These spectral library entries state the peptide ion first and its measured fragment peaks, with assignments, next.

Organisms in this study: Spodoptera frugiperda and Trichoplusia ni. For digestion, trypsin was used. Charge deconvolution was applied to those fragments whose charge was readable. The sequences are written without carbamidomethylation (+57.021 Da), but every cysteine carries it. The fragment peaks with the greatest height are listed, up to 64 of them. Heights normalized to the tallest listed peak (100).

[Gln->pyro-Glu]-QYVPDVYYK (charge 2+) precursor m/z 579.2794
mz[126.568]=1,
mz[129.102]=3 [y1-H2O],
mz[130.086]=2 [y1-NH3],
mz[132.628]=1,
mz[133.044]=1,
mz[136.076]=8 [Imm-Y],
mz[141.104]=1,
mz[147.113]=7 [y1],
mz[149.045]=2,
mz[167.055]=1,
mz[169.133]=1,
mz[169.732]=1,
mz[185.091]=1 [internal PD-CO],
mz[202.089]=1,
mz[213.087]=10 [internal PD],
mz[218.012]=1,
mz[221.083]=2,
mz[239.095]=3,
mz[241.094]=2,
mz[247.107]=7 [a2],
mz[283.052]=2,
mz[299.061]=1,
mz[310.176]=7 [y2],
mz[312.156]=14 [internal VPD],
mz[346.174]=2 [a3],
mz[355.068]=16,
mz[357.067]=24,
mz[360.238]=1,
mz[402.984]=2,
mz[447.227]=8,
mz[462.180]=1,
mz[473.240]=9 [y3],
mz[475.219]=10 [internal YVPD],
mz[517.266]=2,
mz[572.311]=7 [y4],
mz[610.281]=5,
mz[687.333]=17 [y5],
mz[713.395]=7,
mz[784.388]=100 [y6]
Assignment confidence: secure

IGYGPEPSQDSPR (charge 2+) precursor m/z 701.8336
mz[127.088]=3 [internal GP-CO],
mz[127.120]=3,
mz[136.075]=27 [Imm-Y],
mz[151.088]=3,
mz[152.637]=3,
mz[155.081]=5 [internal GP],
mz[156.205]=3,
mz[171.112]=5 [b2],
mz[207.049]=4,
mz[227.103]=6 [internal PE],
mz[228.102]=3,
mz[284.123]=8 [internal GPE],
mz[359.203]=7 [y3],
mz[363.914]=4,
mz[393.694]=7 [y7 2+],
mz[506.739]=6 [y9 2+],
mz[786.377]=100 [y7],
mz[1012.470]=50 [y9],
mz[1069.495]=47 [y10],
mz[1289.600]=5 [y12],
mz[1310.468]=4
Assignment confidence: secure

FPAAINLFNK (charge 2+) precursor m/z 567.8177
mz[120.081]=33 [Imm-F],
mz[120.858]=1,
mz[121.949]=1,
mz[129.103]=14 [y1-H2O],
mz[129.111]=2,
mz[131.071]=2,
mz[133.086]=40,
mz[141.102]=12 [internal PA-CO],
mz[147.113]=4 [y1],
mz[155.070]=2,
mz[157.086]=2,
mz[169.097]=11 [internal PA],
mz[177.112]=10,
mz[195.123]=3,
mz[201.124]=16,
mz[205.719]=2,
mz[216.098]=2,
mz[217.134]=19 [a2],
mz[226.119]=2,
mz[228.134]=7 [internal IN],
mz[229.118]=3,
mz[239.149]=3,
mz[240.134]=14 [internal PAA],
mz[244.093]=9,
mz[244.129]=4 [y2-NH3],
mz[245.130]=16 [b2],
mz[261.156]=14 [y2],
mz[269.186]=10,
mz[297.182]=3,
mz[299.172]=3 [internal AIN],
mz[312.156]=9,
mz[316.166]=9 [b3],
mz[322.140]=4,
mz[326.140]=2,
mz[340.151]=14,
mz[353.219]=7 [internal PAAI],
mz[375.204]=4 [internal NLF],
mz[387.204]=4 [b4],
mz[408.224]=12 [y3],
mz[409.170]=3,
mz[412.255]=3 [internal AINL],
mz[425.242]=10,
mz[437.172]=3,
mz[438.150]=2,
mz[450.234]=2,
mz[454.193]=3,
mz[455.185]=9,
mz[521.312]=4 [y4],
mz[540.271]=9,
mz[540.362]=3,
mz[550.254]=4,
mz[580.345]=8 [internal PAAINL],
mz[618.326]=3 [y5-NH3],
mz[635.354]=18 [y5],
mz[644.436]=3,
mz[727.411]=4 [b7],
mz[748.438]=25 [y6],
mz[819.476]=49 [y7],
mz[820.468]=14,
mz[890.510]=80 [y8],
mz[906.531]=3,
mz[987.565]=100 [y9],
mz[988.588]=7
Assignment confidence: secure

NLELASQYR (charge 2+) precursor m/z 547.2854
mz[129.103]=2,
mz[141.102]=1,
mz[155.118]=5,
mz[159.091]=1,
mz[175.119]=6 [y1],
mz[178.212]=3,
mz[183.113]=9,
mz[197.129]=1,
mz[200.140]=53 [a2],
mz[201.123]=1,
mz[203.121]=1,
mz[211.108]=7 [b2-NH3],
mz[215.140]=4 [internal LE-CO],
mz[228.134]=26 [b2],
mz[243.133]=4 [internal LE],
mz[272.172]=2,
mz[283.177]=1,
mz[298.142]=2,
mz[321.156]=2 [y2-NH3],
mz[323.126]=1,
mz[338.181]=2 [y2],
mz[339.166]=1 [b3-H2O],
mz[340.150]=3 [b3-NH3],
mz[357.177]=18 [b3],
mz[389.250]=1,
mz[466.241]=2 [y3],
mz[470.260]=1 [b4],
mz[495.255]=3,
mz[508.919]=1,
mz[513.303]=1,
mz[514.299]=2,
mz[553.274]=24 [y4],
mz[561.301]=3,
mz[624.310]=48 [y5],
mz[676.328]=3,
mz[713.390]=2,
mz[720.371]=1 [y6-NH3],
mz[737.395]=66 [y6],
mz[771.375]=3,
mz[848.422]=11 [y7-H2O],
mz[862.411]=4,
mz[866.437]=100 [y7],
mz[989.510]=20
Assignment confidence: secure